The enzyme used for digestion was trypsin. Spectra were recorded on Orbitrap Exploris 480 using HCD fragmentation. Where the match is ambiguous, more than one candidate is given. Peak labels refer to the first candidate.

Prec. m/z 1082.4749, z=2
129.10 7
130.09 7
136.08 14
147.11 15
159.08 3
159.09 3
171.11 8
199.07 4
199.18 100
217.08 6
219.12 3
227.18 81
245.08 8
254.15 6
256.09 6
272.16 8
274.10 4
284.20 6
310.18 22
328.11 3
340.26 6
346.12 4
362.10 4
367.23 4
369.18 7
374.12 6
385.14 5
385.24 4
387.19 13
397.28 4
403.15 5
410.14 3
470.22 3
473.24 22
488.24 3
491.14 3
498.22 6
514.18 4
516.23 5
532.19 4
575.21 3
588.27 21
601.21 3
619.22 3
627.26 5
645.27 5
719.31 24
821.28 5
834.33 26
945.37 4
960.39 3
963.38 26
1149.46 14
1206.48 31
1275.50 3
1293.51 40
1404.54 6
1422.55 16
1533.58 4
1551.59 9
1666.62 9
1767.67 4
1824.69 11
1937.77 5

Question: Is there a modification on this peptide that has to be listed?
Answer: No, there is none to report.

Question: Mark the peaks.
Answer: y1 +K 147.11; y2 +Y 310.18; y3 +Y 473.24; y4 +D 588.27; y5 +M 719.31; y6 +D 834.33; y7 +E 963.38; y8 +W 1149.46; y9 +G 1206.48; y10 +S 1293.51; y11 +E 1422.55; y12 +E 1551.59; y13 +D 1666.62; y14 +T 1767.67; y15 +G 1824.69; y16 +L 1937.77; b2 +LI 227.18; b3 +L 340.26; b4 +G 397.28; y1-H2O 129.10; y1-NH3 130.09; y7-H2O 945.37; y10-H2O 1275.50; y11-H2O 1404.54; y12-H2O 1533.58; y16-H2O++ 960.39; a2 199.18; internal GT 159.08; internal LG 171.11; internal TD-H2O 199.07; internal TD 217.08; internal DE 245.08; internal LGT-H2O 254.15; internal GTD-H2O 256.09; internal LGT 272.16; internal GTD 274.10; internal ILG 284.20; internal TDE-H2O 328.11; internal TDE 346.12; internal DMD 362.10; internal DEE 374.12; internal ILGT 385.24; internal LGTD 387.19; internal GTDE 403.15; internal MDY 410.14; internal EDMD 491.14; imm Y 136.08; imm W 159.09

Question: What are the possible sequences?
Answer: LILGTDEESGWEDMDYYK, probability 99%